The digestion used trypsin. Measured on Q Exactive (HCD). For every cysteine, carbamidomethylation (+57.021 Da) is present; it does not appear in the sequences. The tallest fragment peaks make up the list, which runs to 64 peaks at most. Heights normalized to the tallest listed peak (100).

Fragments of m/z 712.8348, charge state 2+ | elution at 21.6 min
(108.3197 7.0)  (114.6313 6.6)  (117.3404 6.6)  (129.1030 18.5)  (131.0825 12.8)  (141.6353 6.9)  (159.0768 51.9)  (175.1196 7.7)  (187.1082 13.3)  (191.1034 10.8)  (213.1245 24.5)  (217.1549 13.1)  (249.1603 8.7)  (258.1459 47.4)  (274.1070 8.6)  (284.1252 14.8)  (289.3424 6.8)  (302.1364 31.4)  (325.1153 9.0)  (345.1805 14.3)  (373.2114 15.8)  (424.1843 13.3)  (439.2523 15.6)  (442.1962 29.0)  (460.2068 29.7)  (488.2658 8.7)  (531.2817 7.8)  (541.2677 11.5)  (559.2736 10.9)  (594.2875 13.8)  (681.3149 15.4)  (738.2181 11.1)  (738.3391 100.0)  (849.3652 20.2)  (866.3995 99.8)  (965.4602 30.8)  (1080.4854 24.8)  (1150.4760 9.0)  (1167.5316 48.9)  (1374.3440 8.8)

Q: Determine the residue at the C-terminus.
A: Residue: arginine (R).

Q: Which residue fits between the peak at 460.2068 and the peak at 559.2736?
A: Between the peaks lies a gap of 99.0668, matching valine (V), for which the residue mass is 99.0684.

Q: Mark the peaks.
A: y1 +R 175.1196, y6 594.2875, y7 +S 681.3149, y8 +G 738.3391, y9 +Q 866.3995, y10 +V 965.4602, y11 +D 1080.4854, y12 +S 1167.5316, b2 +SA 159.0768, b3 +V 258.1459, b4 +S 345.1805, b5 +D 460.2068, b6 +V 559.2736, y9-NH3 849.3652, b5-H2O 442.1962, b6-H2O 541.2677, a2 131.0825, a6 531.2817, VS internal 187.1082, VSD-H2O internal 284.1252, VSD internal 302.1364

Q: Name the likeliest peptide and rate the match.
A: SAVSDVQGSSSASSR (0.99)

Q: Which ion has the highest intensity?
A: What appears at m/z 738.3391 is y8, namely the last 8 residues (GSSSASSR), charge 1+.